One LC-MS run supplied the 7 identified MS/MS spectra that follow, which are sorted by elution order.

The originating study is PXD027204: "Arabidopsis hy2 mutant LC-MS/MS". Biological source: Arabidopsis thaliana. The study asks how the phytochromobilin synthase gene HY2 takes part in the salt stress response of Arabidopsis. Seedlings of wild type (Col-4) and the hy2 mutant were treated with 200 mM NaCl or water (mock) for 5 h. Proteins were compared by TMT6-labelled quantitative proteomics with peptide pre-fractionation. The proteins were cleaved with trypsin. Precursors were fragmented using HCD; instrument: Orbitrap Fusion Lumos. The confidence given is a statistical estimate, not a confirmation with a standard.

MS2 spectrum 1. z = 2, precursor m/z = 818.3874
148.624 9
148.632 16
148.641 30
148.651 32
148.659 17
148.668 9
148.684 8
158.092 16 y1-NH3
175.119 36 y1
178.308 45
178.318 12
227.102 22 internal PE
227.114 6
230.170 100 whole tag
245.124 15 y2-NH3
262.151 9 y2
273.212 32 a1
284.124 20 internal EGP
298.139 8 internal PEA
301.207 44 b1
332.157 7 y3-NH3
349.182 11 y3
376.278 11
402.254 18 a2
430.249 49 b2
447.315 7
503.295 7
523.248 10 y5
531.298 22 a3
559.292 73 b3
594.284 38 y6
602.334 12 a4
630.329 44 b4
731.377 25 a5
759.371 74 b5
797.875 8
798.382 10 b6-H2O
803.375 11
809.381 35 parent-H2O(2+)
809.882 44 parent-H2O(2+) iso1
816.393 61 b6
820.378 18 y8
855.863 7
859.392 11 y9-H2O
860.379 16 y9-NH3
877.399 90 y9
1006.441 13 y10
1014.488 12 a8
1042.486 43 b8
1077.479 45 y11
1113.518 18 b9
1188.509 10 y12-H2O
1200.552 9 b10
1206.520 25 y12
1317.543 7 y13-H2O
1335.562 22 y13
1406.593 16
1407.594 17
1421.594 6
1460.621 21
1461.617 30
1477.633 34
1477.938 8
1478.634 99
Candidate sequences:
#1 (tmt)-AEEAEGPEASSSSR 99%
Precursor error: +1.0 ppm | Matched intensity: 72% | Order not fixed by the main ion series: P7-E8

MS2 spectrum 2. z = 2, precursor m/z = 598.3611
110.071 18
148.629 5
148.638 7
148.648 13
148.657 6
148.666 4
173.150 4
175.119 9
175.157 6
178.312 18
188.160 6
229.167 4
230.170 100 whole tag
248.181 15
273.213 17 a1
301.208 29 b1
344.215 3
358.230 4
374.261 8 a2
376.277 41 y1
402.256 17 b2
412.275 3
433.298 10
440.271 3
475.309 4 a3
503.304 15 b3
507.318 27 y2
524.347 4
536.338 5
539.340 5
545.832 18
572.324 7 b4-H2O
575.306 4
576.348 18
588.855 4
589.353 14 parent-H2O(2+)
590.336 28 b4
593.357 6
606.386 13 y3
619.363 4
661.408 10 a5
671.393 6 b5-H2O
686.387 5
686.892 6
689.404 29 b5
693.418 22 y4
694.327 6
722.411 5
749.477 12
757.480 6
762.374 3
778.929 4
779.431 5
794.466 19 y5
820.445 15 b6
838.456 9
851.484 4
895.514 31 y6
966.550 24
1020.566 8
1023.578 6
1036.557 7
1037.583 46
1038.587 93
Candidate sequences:
#1 (tmt)-ATTSVMK(tmt) 99%
Precursor error: +2.4 ppm | Matched intensity: 50% | Order not fixed by the main ion series: none

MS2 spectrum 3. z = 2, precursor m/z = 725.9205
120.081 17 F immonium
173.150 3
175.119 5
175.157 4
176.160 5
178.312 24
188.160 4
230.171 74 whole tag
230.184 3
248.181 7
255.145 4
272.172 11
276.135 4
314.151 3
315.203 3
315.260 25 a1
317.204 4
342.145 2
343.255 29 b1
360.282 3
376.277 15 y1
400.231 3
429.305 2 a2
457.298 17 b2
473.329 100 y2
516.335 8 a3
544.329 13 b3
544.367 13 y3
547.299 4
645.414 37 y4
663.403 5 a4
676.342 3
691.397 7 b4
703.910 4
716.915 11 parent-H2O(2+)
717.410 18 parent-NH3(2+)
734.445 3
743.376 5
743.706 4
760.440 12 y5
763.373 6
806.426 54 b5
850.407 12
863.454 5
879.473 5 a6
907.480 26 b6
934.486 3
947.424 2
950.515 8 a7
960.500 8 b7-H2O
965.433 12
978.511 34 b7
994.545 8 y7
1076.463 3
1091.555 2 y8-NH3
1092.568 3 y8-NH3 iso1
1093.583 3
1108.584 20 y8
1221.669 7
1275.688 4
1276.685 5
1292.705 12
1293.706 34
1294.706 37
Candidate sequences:
#1 (tmt)-INSFDTAPK(tmt) 99%
Precursor error: +2.2 ppm | Matched intensity: 69% | Order not fixed by the main ion series: none

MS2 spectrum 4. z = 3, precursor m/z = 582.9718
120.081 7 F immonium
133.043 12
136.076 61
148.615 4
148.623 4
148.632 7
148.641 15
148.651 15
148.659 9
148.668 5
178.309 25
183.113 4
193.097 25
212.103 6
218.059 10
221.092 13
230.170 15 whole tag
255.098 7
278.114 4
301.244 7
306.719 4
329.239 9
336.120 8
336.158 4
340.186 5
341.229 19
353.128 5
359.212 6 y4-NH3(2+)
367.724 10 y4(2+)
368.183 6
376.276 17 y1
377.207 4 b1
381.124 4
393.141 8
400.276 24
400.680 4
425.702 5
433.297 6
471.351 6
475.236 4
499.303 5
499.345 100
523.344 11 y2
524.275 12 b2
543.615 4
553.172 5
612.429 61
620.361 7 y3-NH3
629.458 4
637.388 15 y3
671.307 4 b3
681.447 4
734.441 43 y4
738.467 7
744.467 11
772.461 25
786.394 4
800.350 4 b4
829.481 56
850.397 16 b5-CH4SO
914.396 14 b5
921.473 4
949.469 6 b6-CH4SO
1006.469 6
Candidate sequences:
#1 (tmt)-M(ox)FM(ox)ENVPNFK(tmt) 99%
Precursor error: +2.8 ppm | Matched intensity: 23% | Order not fixed by the main ion series: none

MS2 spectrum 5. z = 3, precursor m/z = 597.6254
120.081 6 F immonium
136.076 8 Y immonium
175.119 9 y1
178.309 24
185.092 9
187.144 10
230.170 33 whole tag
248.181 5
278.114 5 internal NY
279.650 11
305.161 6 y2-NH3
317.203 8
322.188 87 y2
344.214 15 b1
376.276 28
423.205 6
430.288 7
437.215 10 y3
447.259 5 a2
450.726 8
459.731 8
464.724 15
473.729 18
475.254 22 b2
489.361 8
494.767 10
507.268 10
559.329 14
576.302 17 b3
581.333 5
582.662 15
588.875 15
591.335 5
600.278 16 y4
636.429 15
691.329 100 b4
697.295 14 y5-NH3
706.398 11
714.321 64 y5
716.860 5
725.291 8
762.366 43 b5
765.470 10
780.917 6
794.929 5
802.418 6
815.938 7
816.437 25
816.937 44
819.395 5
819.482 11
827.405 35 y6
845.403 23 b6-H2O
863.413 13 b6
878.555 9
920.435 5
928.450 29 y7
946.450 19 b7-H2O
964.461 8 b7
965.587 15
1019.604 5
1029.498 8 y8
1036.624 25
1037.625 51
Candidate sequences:
#1 (tmt)-NMTDATTLNYDFR 99%
Precursor error: +2.0 ppm | Matched intensity: 54% | Order not fixed by the main ion series: none

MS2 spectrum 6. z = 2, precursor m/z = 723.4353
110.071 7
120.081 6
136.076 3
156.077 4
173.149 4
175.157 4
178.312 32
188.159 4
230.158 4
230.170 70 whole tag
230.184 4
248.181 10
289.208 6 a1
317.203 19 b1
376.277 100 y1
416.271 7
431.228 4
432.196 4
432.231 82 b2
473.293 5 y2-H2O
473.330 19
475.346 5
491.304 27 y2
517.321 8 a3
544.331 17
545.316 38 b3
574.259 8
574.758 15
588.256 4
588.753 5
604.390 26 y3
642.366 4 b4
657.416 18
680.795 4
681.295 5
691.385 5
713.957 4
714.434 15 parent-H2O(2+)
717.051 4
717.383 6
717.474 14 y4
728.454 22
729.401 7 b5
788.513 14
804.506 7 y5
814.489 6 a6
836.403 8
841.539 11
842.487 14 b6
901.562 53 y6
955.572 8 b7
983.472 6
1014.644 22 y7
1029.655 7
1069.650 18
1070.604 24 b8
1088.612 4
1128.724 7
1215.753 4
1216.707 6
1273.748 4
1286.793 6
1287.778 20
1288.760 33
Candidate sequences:
#1 (tmt)-SDLPSLIDK(tmt) 99%
Precursor error: +1.2 ppm | Matched intensity: 59% | Order not fixed by the main ion series: none

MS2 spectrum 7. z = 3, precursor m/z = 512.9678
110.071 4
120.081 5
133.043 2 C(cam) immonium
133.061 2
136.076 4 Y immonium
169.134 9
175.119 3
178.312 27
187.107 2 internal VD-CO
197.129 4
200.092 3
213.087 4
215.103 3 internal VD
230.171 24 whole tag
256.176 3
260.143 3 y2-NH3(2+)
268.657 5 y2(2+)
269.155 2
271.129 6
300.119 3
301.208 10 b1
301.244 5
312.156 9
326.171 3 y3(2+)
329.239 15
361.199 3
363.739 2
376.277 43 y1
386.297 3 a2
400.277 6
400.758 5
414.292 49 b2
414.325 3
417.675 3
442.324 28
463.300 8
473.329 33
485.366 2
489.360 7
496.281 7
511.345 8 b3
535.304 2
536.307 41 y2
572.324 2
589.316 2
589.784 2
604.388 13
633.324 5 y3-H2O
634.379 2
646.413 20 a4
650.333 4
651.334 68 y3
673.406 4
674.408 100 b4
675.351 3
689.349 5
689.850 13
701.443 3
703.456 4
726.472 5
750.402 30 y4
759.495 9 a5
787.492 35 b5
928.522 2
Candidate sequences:
#1 (tmt)-ALPYIVDC(cam)K(tmt) 99%
Precursor error: +1.8 ppm | Matched intensity: 62% | Order not fixed by the main ion series: none